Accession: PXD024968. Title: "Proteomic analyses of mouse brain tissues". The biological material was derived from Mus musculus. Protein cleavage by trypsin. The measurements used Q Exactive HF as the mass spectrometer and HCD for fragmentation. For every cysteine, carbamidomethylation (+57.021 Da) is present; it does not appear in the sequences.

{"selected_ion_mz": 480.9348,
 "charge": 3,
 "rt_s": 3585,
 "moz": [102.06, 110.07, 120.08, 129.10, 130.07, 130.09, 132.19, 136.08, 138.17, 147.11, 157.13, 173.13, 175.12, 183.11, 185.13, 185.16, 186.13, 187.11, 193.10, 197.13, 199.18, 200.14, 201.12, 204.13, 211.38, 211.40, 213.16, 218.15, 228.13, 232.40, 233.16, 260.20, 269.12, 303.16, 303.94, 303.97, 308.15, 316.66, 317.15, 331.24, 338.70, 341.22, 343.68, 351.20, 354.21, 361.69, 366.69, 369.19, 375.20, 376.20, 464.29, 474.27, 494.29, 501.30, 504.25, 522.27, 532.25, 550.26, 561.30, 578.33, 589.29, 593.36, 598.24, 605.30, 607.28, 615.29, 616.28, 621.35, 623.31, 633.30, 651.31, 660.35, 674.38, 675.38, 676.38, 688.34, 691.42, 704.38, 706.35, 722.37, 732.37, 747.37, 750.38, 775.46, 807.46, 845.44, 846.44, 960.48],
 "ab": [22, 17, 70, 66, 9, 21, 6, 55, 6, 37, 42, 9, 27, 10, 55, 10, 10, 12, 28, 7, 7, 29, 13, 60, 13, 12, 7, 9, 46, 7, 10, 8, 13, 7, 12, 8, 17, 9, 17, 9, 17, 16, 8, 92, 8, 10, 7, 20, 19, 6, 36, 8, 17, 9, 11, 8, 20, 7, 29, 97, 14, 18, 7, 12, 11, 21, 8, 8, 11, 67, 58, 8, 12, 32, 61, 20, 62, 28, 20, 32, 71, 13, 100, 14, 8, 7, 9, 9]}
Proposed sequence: ETRYTVINLFGK, 99%
Mods: none
Elemental formula: C66H105N17O19
Theoretical neutral mass: 1439.7773 Da
Bonds covered: 8 of 11
Protein: Titin (Ttn, A2ASS6)
Protein positions: 32965-32976
Observed mass: 1439.783 Da
Residues whose order the peaks leave open: E1-Y4
Peak assignments:
102.06,a1
120.08,imm F
129.10,y1-H2O
130.09,y1-NH3
136.08,imm Y
147.11,y1
173.13,int. TV-CO
183.11,int. TV-H2O
185.16,int. VI-CO
187.11,y2-NH3
200.14,int. IN-CO
201.12,int. TV
204.13,y2
213.16,int. VI
228.13,int. IN
317.15,b5-H2O 2+
341.22,int. INL
351.20,y3
366.69,b6-H2O 2+
369.19,b3-H2O
375.20,int. NLF
464.29,y4
522.27,a4
532.25,b4-H2O
550.26,b4
561.30,y5-NH3
578.33,y5
633.30,b5-H2O
651.31,b5
674.38,y6-NH3
691.42,y6
732.37,b6-H2O
750.38,b6
846.44,b7-NH3
960.48,b8-NH3
Probable second peptide in the scan: KTVTAMDVVYALK, 3+, precursor 480.27. Ions: y2 260.20, y4 494.29, b5 501.30, b7 747.37, y7 807.46